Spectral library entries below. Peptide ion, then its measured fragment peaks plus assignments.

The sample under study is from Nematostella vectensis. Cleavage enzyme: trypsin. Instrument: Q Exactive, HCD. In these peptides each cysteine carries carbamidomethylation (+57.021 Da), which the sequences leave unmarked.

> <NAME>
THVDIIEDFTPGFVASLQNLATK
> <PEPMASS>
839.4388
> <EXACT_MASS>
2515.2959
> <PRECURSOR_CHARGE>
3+
175.1189 | 6
195.0879 | 6
201.1236 | 5 = int. SL
219.1489 | 8
226.1183 | 10
228.1343 | 11 = int. NL
235.1075 | 6
239.1136 | 26 = b(2)
242.1496 | 7 = int. LQ
245.0768 | 5 = int. ED
248.1606 | 16 = y(2)
274.1547 | 23
302.1496 | 48 = int. PGF
319.1979 | 21 = y(3)
338.1822 | 19 = b(3)
339.2011 | 5
356.1931 | 6 = int. LQN
373.2241 | 23
401.2177 | 22 = int. PGFV
432.2812 | 9 = y(4)
444.2600 | 7
453.2110 | 23 = b(4)
458.2362 | 7
472.2565 | 13 = int. PGFVA
538.2990 | 11 = a(5)
546.3238 | 19 = y(5)
556.3085 | 5
559.2881 | 6 = int. PGFVAS
566.2935 | 42 = b(5)
571.3174 | 7
586.2833 | 16 = b(10)^2
657.3581 | 12 = y(6)-17
664.3639 | 6 = y(13)-18^2
673.3767 | 42 = y(13)^2
679.3779 | 36 = b(6)
681.3690 | 5
723.8969 | 8 = y(14)^2
787.4689 | 23 = y(7)
800.4287 | 6
808.4160 | 21 = b(7)
809.4319 | 7
815.4264 | 5
845.4507 | 9
874.4981 | 68 = y(8)
914.4766 | 6
923.4443 | 51 = b(8)
927.5220 | 8 = y(9)-18
928.5179 | 11 = y(9)-17
945.5353 | 100 = y(9)
1020.0563 | 15
1027.5658 | 9
1042.5247 | 6 = a(9)
1044.6052 | 41 = y(10)
1052.5044 | 6 = b(9)-18
1070.5131 | 40 = b(9)
1120.5897 | 7
1127.5316 | 9
1153.5531 | 36 = b(10)-18
1171.5614 | 61 = b(10)
1191.6628 | 10 = y(11)
1248.6981 | 16 = y(12)
1325.6366 | 12 = b(12)
1345.7474 | 50 = y(13)
1472.7017 | 9 = b(13)
Est. probability: 0.99

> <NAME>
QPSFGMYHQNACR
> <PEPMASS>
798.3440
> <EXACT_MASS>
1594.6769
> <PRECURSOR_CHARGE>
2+
110.0719 | 6 = H immonium
120.0812 | 5 = F immonium
129.1024 | 6
140.0473 | 10
145.4231 | 4
165.4135 | 5
175.1201 | 7 = y(1)
208.1080 | 20 = b(2)-18
253.7083 | 6
326.0884 | 6
500.2135 | 29 = b(5)-17
520.2283 | 6 = y(4)
570.3332 | 12
585.9880 | 5
648.2864 | 20 = b(6)
785.3440 | 26 = y(6)
789.3382 | 50 = parent-18^2
789.8352 | 100 = parent-17^2
948.4045 | 26 = b(8)
1136.4678 | 9 = y(9)
1275.8434 | 7
1370.5668 | 13 = y(11)
1447.6831 | 6
Est. probability: 0.99

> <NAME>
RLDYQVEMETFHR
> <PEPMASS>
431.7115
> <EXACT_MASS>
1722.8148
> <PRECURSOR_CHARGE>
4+
120.0810 | 46 = F immonium
129.1024 | 100
130.0863 | 9
136.0757 | 29 = Y immonium
147.1129 | 12
167.0818 | 7
173.1284 | 5
175.1192 | 19 = y(1)
183.1133 | 9
183.1492 | 27
185.0923 | 4
187.0713 | 4
197.1285 | 4
199.1811 | 5
201.1233 | 12
203.1211 | 5
207.1126 | 4
211.1441 | 12
229.1175 | 7
233.0950 | 5
233.1655 | 6
234.1450 | 9
242.1871 | 4
249.1233 | 5
259.6400 | 4
261.0899 | 4
263.6914 | 4
277.1181 | 4
288.2029 | 4
300.1368 | 10
310.1767 | 4
312.1778 | 8 = y(2)
313.2338 | 4
336.1667 | 4 = y(5)-18^2
345.2242 | 17
385.2192 | 34 = b(3)
387.0960 | 9
410.6926 | 4 = y(6)^2
459.2469 | 8 = y(3)
466.2082 | 8 = y(7)-18^2
494.5867 | 5
494.9204 | 6
498.2520 | 4
506.2751 | 4
518.2730 | 5
533.2853 | 11
548.2833 | 11 = b(4)
560.2934 | 15 = y(4)
565.3096 | 18
619.3549 | 4
633.2959 | 7 = b(10)^2
634.3071 | 4
636.2945 | 9
636.8087 | 10
652.3271 | 5
676.3400 | 11 = b(5)
689.3352 | 14 = y(5)
692.8503 | 5
693.3499 | 7
761.4091 | 4
765.4115 | 8
820.3758 | 9 = y(6)
949.4154 | 4 = y(7)
995.4982 | 4
Est. probability: 0.99

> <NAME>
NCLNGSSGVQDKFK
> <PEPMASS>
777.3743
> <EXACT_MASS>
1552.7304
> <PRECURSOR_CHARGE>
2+
115.0501 | 3
129.1024 | 24 = y(1)-18
130.0860 | 6 = y(1)-17
132.0768 | 44
133.0429 | 4 = C(cam) immonium
140.0467 | 10
147.1122 | 10 = y(1)
175.1181 | 2
184.0718 | 3
204.1331 | 4
244.1284 | 2 = int. DK
246.1263 | 8
247.0854 | 9 = a(2)
258.0535 | 9 = b(2)-17
266.0782 | 3
269.1608 | 3
275.0807 | 100 = b(2)
275.1110 | 3
276.1698 | 3 = y(2)-18
279.1441 | 9
280.1280 | 3
294.1813 | 18 = y(2)
297.1548 | 17
307.1055 | 2
343.1435 | 3
371.1366 | 3 = b(3)-17
372.1874 | 3 = int. QDK
388.1634 | 34 = b(3)
388.2177 | 18
422.2764 | 13 = y(3)
459.2545 | 9
468.2151 | 3
496.2146 | 3
502.2033 | 3 = b(4)
537.3020 | 13 = y(4)
581.3003 | 3
598.3030 | 7
609.2967 | 4
631.3010 | 2
640.3329 | 10 = y(12)^2
648.8255 | 3
665.3612 | 6 = y(5)
679.8421 | 5
680.3348 | 2
711.8323 | 4 = y(13)-17^2
720.3563 | 11 = y(13)^2
759.8469 | 7
760.3444 | 7
768.3645 | 11 = parent-18^2
768.8596 | 30 = parent-17^2
821.4525 | 13 = y(7)
849.3859 | 2
906.4318 | 3
908.4816 | 16 = y(8)
945.4601 | 8
995.5115 | 14 = y(9)
1035.5161 | 3 = y(10)-17
1052.5398 | 35 = y(10)
1058.5444 | 4
1095.5073 | 3
1149.5535 | 14 = y(11)-17
1166.5767 | 49 = y(11)
1262.6444 | 2 = y(12)-17
1279.6667 | 25 = y(12)
Est. probability: 0.99

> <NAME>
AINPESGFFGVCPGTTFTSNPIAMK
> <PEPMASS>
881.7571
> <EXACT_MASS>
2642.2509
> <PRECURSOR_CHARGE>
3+
185.1285 | 42 = b(2)
203.0845 | 14 = int. AM
212.1031 | 20 = int. NP
226.1189 | 17
227.1024 | 20 = int. PE
228.1344 | 24 = int. IN
238.1188 | 21 = int. PGT-18
256.1292 | 29 = int. PGT
278.1532 | 41 = y(2)
299.1713 | 45 = b(3)
314.1328 | 16 = int. PES
321.1567 | 17
331.1440 | 14
339.1658 | 21
349.1901 | 41 = y(3)
363.1153 | 21
518.2256 | 13 = int. PESGF
559.3283 | 62 = y(5)
663.3501 | 14
665.2835 | 13
673.3738 | 25 = y(6)
673.8414 | 37 = y(13)-18^2
682.8472 | 78 = y(13)^2
745.3500 | 14
753.8571 | 19 = y(14)-18^2
760.4012 | 46 = y(7)
761.8847 | 22
762.8619 | 32 = y(14)^2
813.4238 | 13
816.3890 | 25 = b(8)
821.3793 | 23
856.9521 | 19
857.1996 | 26
857.4489 | 26
861.4504 | 89 = y(8)
875.4454 | 32
888.4380 | 13
889.4741 | 17
894.1063 | 13
894.4417 | 31
935.4265 | 15
963.4537 | 24 = b(9)
981.4164 | 19
988.5267 | 15
991.5163 | 18
1008.5168 | 70 = y(9)
1020.4807 | 32 = b(10)
1021.5184 | 15
1021.8906 | 13
1074.9109 | 15
1091.5592 | 13 = y(10)-18
1098.5841 | 13
1109.5638 | 61 = y(10)
1119.5555 | 51 = b(11)
1120.0723 | 26
1139.5752 | 17
1210.6123 | 20 = y(11)
1267.6404 | 21 = y(12)
1268.6260 | 16
1279.5784 | 22 = b(12)
1317.8032 | 16
1346.6807 | 36 = y(13)-18
1364.6881 | 100 = y(13)
1426.6748 | 20
Est. probability: 0.99